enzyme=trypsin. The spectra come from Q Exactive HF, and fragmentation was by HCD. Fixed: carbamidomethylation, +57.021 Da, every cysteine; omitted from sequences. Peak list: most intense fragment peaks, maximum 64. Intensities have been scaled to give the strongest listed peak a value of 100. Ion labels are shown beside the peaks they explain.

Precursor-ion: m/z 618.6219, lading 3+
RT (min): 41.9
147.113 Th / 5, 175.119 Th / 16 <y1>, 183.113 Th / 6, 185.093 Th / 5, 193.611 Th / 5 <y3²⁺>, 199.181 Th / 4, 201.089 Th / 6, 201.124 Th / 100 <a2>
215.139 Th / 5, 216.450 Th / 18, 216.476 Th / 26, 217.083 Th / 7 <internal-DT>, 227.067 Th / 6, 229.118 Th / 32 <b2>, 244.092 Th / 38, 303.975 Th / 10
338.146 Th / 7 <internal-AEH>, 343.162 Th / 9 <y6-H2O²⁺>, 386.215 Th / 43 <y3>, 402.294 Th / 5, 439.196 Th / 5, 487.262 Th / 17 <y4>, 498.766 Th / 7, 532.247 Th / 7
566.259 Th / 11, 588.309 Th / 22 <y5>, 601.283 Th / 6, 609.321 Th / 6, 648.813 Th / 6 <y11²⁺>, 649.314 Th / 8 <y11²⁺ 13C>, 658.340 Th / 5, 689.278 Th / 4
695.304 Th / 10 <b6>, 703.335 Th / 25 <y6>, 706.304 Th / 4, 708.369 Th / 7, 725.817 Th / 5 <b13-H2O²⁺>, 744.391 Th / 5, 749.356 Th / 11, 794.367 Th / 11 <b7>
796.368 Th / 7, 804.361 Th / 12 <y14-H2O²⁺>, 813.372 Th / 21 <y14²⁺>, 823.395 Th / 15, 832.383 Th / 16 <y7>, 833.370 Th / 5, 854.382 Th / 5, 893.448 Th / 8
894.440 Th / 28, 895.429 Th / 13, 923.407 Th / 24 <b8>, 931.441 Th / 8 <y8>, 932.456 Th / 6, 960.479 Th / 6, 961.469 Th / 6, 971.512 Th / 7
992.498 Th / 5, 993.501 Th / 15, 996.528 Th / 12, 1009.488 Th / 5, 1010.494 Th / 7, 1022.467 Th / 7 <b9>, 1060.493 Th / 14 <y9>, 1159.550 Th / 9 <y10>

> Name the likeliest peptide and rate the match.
{"DLEAEHVEVEDTTPNR": "99%"}